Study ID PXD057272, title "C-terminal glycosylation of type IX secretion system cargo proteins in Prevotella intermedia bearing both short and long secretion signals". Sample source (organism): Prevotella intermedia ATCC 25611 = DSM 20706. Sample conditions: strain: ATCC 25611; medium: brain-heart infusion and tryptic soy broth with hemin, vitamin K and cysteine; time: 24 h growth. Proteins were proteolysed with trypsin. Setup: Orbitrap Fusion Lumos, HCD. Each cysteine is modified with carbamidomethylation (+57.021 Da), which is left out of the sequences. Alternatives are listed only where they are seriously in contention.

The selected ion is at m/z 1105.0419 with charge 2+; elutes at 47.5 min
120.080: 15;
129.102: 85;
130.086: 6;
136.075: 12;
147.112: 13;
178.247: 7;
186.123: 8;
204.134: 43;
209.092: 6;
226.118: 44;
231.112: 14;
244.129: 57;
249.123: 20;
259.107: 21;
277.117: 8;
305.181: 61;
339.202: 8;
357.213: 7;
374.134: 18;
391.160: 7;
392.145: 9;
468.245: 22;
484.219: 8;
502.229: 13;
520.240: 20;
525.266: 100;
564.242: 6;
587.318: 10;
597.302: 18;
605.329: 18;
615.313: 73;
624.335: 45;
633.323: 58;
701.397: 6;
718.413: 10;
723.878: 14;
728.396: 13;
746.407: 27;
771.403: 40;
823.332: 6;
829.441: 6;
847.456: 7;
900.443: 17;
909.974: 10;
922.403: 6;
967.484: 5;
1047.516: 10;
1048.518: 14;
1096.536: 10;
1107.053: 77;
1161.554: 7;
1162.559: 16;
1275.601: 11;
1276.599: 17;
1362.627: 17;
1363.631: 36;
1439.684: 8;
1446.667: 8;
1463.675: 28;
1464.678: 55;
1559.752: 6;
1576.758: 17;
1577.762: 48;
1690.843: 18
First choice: EFDKLLTSNNFEFVGYTGK [99%]
Modified residues: none
Elemental formula: C102H149N23O32
Calculated mass: 2208.0739 Da
Bond coverage: 17 of 18
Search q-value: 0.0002
Neutral mass: 2208.069 Da
Fragment matches: [(525.266, "y5+"), (129.102, "y1-H2O+"), (615.313, "b5-H2O+"), (305.181, "y3+"), (633.323, "b5+"), (244.129, "int. DK"), (624.335, "y6+"), (204.134, "y2+"), (771.403, "y7+"), (1463.675, "y13+"), (746.407, "b6+"), (468.245, "y4+"), (259.107, "b2-H2O+"), (520.240, "b4+"), (249.123, "a2+"), (374.134, "b3-H2O+"), (605.329, "a5+"), (900.443, "y8+"), (1362.627, "y12+"), (1576.758, "y14+"), (120.080, "imm(F)"), (502.229, "b4-H2O+"), (147.112, "y1+"), (728.396, "b6-H2O+"), (136.075, "imm(Y)"), (1275.601, "y11+"), (1047.516, "y9+"), (1096.536, "prec-NH3++"), (718.413, "a6+"), (392.145, "b3+"), (277.117, "b2+"), (186.123, "y2-H2O+"), (847.456, "b7+"), (1161.554, "y10+"), (357.213, "int. DKL"), (391.160, "int. NFE"), (130.086, "y1-NH3+"), (829.441, "b7-H2O+")]